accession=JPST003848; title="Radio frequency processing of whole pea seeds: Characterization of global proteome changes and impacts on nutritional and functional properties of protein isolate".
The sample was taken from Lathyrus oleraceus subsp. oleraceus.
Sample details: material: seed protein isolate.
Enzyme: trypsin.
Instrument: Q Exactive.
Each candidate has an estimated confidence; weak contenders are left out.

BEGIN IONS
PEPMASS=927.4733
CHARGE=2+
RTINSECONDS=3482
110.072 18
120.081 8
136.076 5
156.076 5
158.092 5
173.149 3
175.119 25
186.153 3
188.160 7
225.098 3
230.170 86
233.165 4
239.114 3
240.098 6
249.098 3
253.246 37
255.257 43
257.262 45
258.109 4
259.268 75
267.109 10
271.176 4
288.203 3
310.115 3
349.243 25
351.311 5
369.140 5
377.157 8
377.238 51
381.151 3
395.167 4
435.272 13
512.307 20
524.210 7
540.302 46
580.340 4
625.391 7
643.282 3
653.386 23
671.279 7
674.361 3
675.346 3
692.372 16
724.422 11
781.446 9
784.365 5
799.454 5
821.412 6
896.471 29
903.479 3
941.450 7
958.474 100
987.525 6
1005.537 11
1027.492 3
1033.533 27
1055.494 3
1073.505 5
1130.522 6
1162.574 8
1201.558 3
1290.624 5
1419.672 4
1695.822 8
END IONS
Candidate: [TMT6plex]-FYLAGN[Deamidated]HEQEFLR
ID confidence: high, 99%
Other contenders: none
Elemental formula: C83[13C]4H125N20[15N]O24
Matched intensity: 70%
Bonds covered: 12 of 12
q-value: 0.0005
Neutral mass: 1852.932 Da
Residues whose order the peaks leave open: none
Peak annotations:
- Imm-H, 110.072
- Imm-F, 120.081
- Imm-Y, 136.076
- y1-NH3, 158.092
- y1, 175.119
- whole tag, 230.170
- internal HE-CO, 239.114
- internal EQ-H2O, 240.098
- internal HE-H2O, 249.098
- internal EQ, 258.109
- internal HE, 267.109
- y2-NH3, 271.176
- y2, 288.203
- internal GN[Deamidated]H, 310.115
- a1, 349.243
- internal HEQ-H2O, 377.157
- b1, 377.238
- internal AGN[Deamidated]H, 381.151
- internal HEQ, 395.167
- y3, 435.272
- a2, 512.307
- internal HEQE, 524.210
- b2, 540.302
- a3, 625.391
- b3, 653.386
- y5-H2O, 674.361
- y5-NH3, 675.346
- y5, 692.372
- b4, 724.422
- b5, 781.446
- y6, 821.412
- b6, 896.471
- y7-NH3, 941.450
- y7, 958.474
- a7, 1005.537
- b7, 1033.533
- y8-H2O, 1055.494
- y8, 1073.505
- y9, 1130.522
- b8, 1162.574
- y10, 1201.558
- b9, 1290.624
- b10, 1419.672